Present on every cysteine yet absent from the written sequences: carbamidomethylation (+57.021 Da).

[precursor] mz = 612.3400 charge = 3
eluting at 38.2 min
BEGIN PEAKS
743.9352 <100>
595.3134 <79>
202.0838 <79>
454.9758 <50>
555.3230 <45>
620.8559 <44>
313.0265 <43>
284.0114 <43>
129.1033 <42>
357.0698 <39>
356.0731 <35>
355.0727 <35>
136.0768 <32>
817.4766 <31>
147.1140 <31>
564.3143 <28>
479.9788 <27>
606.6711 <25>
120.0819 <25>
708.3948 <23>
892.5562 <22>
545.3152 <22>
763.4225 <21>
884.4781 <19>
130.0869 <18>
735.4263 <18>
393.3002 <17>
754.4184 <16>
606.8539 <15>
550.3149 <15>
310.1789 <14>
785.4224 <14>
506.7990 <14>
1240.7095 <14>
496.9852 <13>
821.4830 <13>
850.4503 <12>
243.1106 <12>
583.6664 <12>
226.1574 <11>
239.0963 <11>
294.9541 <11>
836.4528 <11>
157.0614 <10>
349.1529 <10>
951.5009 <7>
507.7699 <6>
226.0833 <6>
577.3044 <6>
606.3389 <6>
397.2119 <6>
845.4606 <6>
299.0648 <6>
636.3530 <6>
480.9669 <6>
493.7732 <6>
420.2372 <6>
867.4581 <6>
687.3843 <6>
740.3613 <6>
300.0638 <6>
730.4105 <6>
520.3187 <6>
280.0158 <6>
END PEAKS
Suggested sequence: SNFPKRHFLIPTSYK (confidence 99%)
Chemical formula: C87H131N23O21 | Calculated mass: 1833.9890 Da | Precursor error: +5.0 ppm | Backbone bonds with an ion: 10 of 14 | From protein: Protein THEMIS (THEMIS, Q8N1K5) | Location: 325-339 | Species: Homo sapiens | Precursor neutral mass: 1833.998 Da | Order not fixed by the main ion series: S1-N2, P4-R6, P11-T12
Peak assignments: {"imm. F": 120.0819, "y1-H2O": 129.1033, "y1-NH3": 130.0869, "imm. Y": 136.0768, "y1": 147.1140, "b2": 202.0838, "internal PK": 226.1574, "y2": 310.1789, "b3": 349.1529, "y3": 397.2119, "b8++": 507.7699, "y13+++": 545.3152, "b9++": 564.3143, "y5-H2O": 577.3044, "y5": 595.3134, "precursor-H2O+++": 606.3389, "precursor-NH3+++": 606.6711, "b10++": 620.8559, "y6": 708.3948, "b6": 730.4105, "y12-NH3++": 735.4263, "y12++": 743.9352, "b13-H2O++": 754.4184, "b13++": 763.4225, "y13++": 817.4766, "y7": 821.4830, "b7": 867.4581, "b10": 1240.7095}

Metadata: This one is from Homo sapiens. The sample was digested using trypsin. Fragmentation method: HCD.